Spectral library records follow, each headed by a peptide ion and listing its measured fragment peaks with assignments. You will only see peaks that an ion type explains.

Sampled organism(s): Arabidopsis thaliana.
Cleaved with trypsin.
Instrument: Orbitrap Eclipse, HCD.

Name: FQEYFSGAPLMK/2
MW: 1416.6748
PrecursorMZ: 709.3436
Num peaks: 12
120.080 100 Imm-F
136.075 18 Imm-Y
259.108 17 b2-NH3+
276.135 47 b2+
278.152 19 y2+
405.176 23 b3+
488.289 70 y4+
703.377 30 y7+
850.442 36 y8+
1013.504 30 y9+
1142.560 15 y10+
1143.555 16 y10+ isotope
Confidence: very high, 99%

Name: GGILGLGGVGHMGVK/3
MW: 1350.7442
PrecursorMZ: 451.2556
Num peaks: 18
110.071 7 Imm-H
115.050 7 b2+
129.102 16 y1-H2O+
130.086 12 y1-NH3+
147.113 18 y1+
200.139 12 a3+
228.134 65 b3+
303.204 20 y3+
421.221 46 y9++
434.244 24 y4+
477.761 26 y10++
506.277 17 y11++
562.814 12 y12++
571.304 11 y5+
628.321 56 y6+
784.420 21 y8+
841.432 100 y9+
1011.539 15 y11+
Confidence: very high, 99%

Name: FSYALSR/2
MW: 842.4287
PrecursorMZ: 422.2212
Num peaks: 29
86.096 6 Imm-L/I
112.087 1 Imm-R-NH3
120.081 100 Imm-F
136.076 33 Imm-Y
157.134 1 internal AL-CO
158.092 3 y1-NH3+
175.119 11 y1+
185.128 1 internal AL
201.123 1 internal LS
207.113 31 a2+
217.097 2 b2-H2O+
223.108 5 internal SY-CO
235.108 12 b2+
245.124 8 y2-NH3+
251.102 3 internal SY
262.151 5 y2+
322.140 5 internal SYA
348.192 1 internal YAL
358.209 4 y3-NH3+
375.235 13 y3+
380.161 2 b3-H2O+
428.261 1 y4-H2O+
429.247 2 y4-NH3+
446.272 29 y4+
591.325 2 y5-H2O+
592.310 2 y5-NH3+
609.335 41 y5+
678.356 4 y6-H2O+
696.366 32 y6+
Confidence: very high, 99%